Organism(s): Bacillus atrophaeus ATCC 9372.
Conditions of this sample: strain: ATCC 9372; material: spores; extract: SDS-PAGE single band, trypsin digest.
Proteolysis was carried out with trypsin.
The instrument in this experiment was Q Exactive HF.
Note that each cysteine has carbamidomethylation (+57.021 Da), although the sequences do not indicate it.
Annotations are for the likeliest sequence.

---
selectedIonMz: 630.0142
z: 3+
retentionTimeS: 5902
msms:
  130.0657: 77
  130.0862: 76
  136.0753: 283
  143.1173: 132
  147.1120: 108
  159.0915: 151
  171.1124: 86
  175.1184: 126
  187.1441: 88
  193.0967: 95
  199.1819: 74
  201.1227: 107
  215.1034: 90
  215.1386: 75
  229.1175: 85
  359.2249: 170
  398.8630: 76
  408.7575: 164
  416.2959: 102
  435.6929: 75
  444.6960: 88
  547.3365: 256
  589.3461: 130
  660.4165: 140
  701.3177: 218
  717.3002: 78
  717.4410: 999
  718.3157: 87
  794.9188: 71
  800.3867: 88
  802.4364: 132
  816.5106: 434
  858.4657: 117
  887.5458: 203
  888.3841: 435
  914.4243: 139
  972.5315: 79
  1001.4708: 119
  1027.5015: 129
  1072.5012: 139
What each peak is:
- 147.1120: y1
- 416.2959: y3
- 547.3365: y4
- 660.4165: y5
- 717.4410: y6
- 359.2249: y6^2+
- 816.5106: y7
- 408.7575: y7^2+
- 887.5458: y8
- 858.4657: y15^2+
- 888.3841: b8
- 444.6960: b8^2+
- 1001.4708: b9
- 1072.5012: b10
- 130.0862: y1-NH3
- 435.6929: b8-H2O^2+
- 143.1173: int(AV-CO)
- 171.1124: int(AV)
- 201.1227: int(DI-CO)
- 229.1175: int(DI)
Rank 1: ATKEDDIDLAVGIMLRK
Certainty: almost certain
Formula: C81H142N22O27S; Matched intensity: 64%; Source protein: Pyrimidine-nucleoside phosphorylase (BATR1942_17740, A0ABM5M2R0); Position in protein: 366-382